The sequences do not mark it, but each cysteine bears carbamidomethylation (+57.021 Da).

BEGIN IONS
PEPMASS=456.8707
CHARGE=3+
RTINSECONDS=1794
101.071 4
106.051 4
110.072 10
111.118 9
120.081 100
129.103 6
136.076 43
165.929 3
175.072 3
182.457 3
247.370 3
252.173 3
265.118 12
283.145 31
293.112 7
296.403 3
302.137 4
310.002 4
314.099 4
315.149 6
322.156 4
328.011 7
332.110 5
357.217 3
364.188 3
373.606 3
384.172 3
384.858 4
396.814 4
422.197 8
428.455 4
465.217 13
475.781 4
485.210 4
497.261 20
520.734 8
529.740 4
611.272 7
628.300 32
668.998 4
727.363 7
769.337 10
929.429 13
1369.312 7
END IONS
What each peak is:
m/z 120.081: imm F
m/z 136.076: imm Y
m/z 628.300: y6
m/z 283.145: a2
m/z 497.261: y5
m/z 929.429: y9
m/z 465.217: y9 2+
m/z 265.118: YE-CO internal
m/z 110.072: imm H
m/z 520.734: y10-H2O 2+
m/z 727.363: y7
m/z 611.272: y11 2+
m/z 293.112: YE internal
m/z 332.110: ESD internal
m/z 529.740: y10 2+
m/z 314.099: ESD-H2O internal
m/z 302.137: SDV internal
m/z 364.188: y7 2+
Interpretation: FYESDVMGRGHA, probability 99%
Modifications: none
Calculated mass: 1367.5928 Da
Share of listed intensity explained: 73%
Bond coverage: 6 of 11
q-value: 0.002
Source protein: Alpha-2-macroglobulin (A2M, P01023)
Residues: 707-718
Protein's organism: Homo sapiens
Precursor neutral mass: 1367.590 Da
Residues whose order the peaks leave open: S4-D5, G8-A12

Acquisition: Sample from Homo sapiens. Experimental condition: material: serum. No enzymatic digestion preceded the measurement of these peptides. Measurements were performed with Q Exactive as the instrument.